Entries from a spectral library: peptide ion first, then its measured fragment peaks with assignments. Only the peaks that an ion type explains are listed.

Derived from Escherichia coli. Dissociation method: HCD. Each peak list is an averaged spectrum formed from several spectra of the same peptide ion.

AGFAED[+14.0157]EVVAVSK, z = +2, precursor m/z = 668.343
120.0813 100 <Imm-F>, 129.1026 23 <y1-H2O>, 130.0869 10 <y1-NH3>
147.1132 16 <y1>, 173.0925 5 <int. AE-CO>, 177.1027 6 <int. GF-CO>
191.1182 7 <int. FA-CO>, 201.0871 8 <int. AE>, 205.0978 5 <int. GF>
219.1132 5 <int. FA>, 234.1455 21 <y2>, 276.1345 23 <b3>
333.2139 9 <y3>, 358.1613 5 <int. D[+14.0157]EV>, 404.2510 16 <y4>
503.3214 9 <y5>, 602.3889 6 <y6>, 731.4329 6 <y7>
860.4729 10 <y8>, 971.5063 4 <y9-H2O>, 989.5163 11 <y9>
1060.5551 8 <y10>
How sure: 95%

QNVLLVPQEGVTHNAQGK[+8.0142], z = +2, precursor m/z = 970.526
101.0710 25 <a1>, 110.0713 48 <Imm-H>, 137.1162 18 <y1-H2O>
155.1267 13 <y1>, 186.1233 14 <int. NV-CO>, 214.1181 21 <int. NV>
225.0976 40 <b2-H2O>, 226.0817 31 <b2-NH3>, 226.1180 25 <int. PQ>
227.1749 12 <int. LL>, 243.1082 79 <b2>, 324.1660 40 <b3-H2O>
325.1498 70 <b3-NH3>, 327.2017 28 <int. NVL>, 342.1764 100 <b3>
355.1603 14 <int. PQE>, 437.2497 26 <b4-H2O>, 438.2324 45 <b4-NH3>
455.2603 36 <b4>, 525.2865 20 <y5>, 550.3340 14 <b5-H2O>
551.3151 12 <b5-NH3>, 568.3441 14 <b5>, 662.3446 29 <y6>
763.3924 26 <y7>, 919.4847 13 <y9>, 1256.6129 16 <y12-NH3>
1273.6350 60 <y12>
How sure: 99%

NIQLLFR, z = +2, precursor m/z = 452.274
84.0450 8 <Imm-Q-NH3>, 86.0969 87 <Imm-L/I>, 87.0557 6 <a1>
101.0712 14 <Imm-Q>, 120.0808 8 <Imm-F>, 175.1187 17 <y1>
200.1391 100 <a2>, 228.1340 14 <b2>, 305.1604 5 <y2-NH3>
322.1871 9 <y2>, 356.1920 5 <b3>, 418.2444 3 <y3-NH3>
435.2711 10 <y3>, 548.3549 18 <y4>, 659.3876 4 <y5-NH3>
676.4130 19 <y5>
How sure: 99%